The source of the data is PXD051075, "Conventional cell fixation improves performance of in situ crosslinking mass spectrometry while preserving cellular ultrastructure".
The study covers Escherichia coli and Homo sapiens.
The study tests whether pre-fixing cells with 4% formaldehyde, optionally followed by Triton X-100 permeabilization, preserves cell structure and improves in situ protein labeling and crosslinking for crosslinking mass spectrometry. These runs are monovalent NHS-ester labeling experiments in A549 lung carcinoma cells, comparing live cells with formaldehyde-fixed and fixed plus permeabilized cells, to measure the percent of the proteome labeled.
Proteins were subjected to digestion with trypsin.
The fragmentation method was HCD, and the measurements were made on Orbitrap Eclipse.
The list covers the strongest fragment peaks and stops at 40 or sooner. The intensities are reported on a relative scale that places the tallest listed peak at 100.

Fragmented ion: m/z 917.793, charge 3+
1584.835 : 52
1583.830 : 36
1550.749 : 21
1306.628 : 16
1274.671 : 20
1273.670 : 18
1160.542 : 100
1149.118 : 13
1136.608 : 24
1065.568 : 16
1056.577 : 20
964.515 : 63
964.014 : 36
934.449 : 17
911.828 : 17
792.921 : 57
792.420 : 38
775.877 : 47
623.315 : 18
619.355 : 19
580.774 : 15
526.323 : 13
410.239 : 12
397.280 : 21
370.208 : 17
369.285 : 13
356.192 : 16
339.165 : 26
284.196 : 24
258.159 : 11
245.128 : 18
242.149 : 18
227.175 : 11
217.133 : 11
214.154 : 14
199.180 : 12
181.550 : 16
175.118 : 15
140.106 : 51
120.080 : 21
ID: LITLEEEMTK(prop)YK(prop)PESEELTAER
Reliability: 0.25
Not ruled out: none of these (prob. 0.75)
Fragment ions:
1584.835 : 52 "?"
1583.830 : 36 "?"
1550.749 : 21 "?"
1306.628 : 16 "?"
1274.671 : 20 "?"
1273.670 : 18 "?"
1160.542 : 100 "y10"
1149.118 : 13 "?"
1136.608 : 24 "?"
1065.568 : 16 "?"
1056.577 : 20 "?"
964.515 : 63 "?"
964.014 : 36 "?"
934.449 : 17 "y8"
911.828 : 17 "?"
792.921 : 57 "?"
792.420 : 38 "?"
775.877 : 47 "?"
623.315 : 18 "?"
619.355 : 19 "?"
580.774 : 15 "y10 2+"
526.323 : 13 "?"
410.239 : 12 "?"
397.280 : 21 "?"
370.208 : 17 "?"
369.285 : 13 "?"
356.192 : 16 "?"
339.165 : 26 "?"
284.196 : 24 "?"
258.159 : 11 "?"
245.128 : 18 "?"
242.149 : 18 "?"
227.175 : 11 "b2"
217.133 : 11 "?"
214.154 : 14 "?"
199.180 : 12 "a2"
181.550 : 16 "?"
175.118 : 15 "y1"
140.106 : 51 "?"
120.080 : 21 "?"